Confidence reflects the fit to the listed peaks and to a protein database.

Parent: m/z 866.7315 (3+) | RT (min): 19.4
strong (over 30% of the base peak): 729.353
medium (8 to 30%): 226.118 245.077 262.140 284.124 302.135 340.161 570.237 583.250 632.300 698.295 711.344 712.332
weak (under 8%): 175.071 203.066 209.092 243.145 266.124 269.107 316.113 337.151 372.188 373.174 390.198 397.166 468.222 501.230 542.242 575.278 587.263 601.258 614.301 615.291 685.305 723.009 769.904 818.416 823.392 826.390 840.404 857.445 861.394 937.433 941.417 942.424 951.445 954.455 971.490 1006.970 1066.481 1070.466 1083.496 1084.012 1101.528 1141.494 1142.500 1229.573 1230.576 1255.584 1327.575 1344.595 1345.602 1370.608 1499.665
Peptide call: DSVMHQKDEALDEENKPGGQQDK (0.99)
Elemental formula: C105H168N32O43S; Calculated mass: 2597.1664 Da; Mass error: +2.4 ppm; Matched intensity: 79%; Bond coverage: 18 of 22; Protein: Microtubule-associated protein 1A (Map1a, Q9QYR6); Taxon: Mus musculus; Observed mass: 2597.173 Da; Order not fixed by the main ion series: D1-S2, G19-Q20, D22-K23
Fragment matches:
mz,ion
175.071,a2
203.066,b2
243.145,int NK
245.077,int DE
262.140,y2
266.124,int HQ
269.107,int MH
284.124,b3-H2O
302.135,b3
316.113,int DEA
340.161,int PGGQ
372.188,y3-H2O
373.174,y3-NH3
390.198,y3
397.166,int MHQ
468.222,int PGGQQ
501.230,y4-NH3
542.242,a5
570.237,b5
575.278,y5
583.250,int PGGQQD
615.291,y11++
632.300,y6
685.305,b12++
698.295,b6
711.344,y7-H2O
712.332,y7-NH3
729.353,y7
826.390,b7
857.445,y8
941.417,b8
942.424,y17-NH3++
954.455,y9-NH3
971.490,y9
1070.466,b9
1083.496,y19++
1141.494,b10
1142.500,b10 M+1
1229.573,y11
1230.576,y11 M+1
1327.575,y12-NH3
1344.595,y12
1345.602,y12 M+1

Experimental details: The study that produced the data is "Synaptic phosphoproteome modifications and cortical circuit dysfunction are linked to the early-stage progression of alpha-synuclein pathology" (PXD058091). The sample under study is from Mus musculus. Protease used: trypsin. The mass spectrometer used was Orbitrap Fusion Lumos, with HCD as the fragmentation method.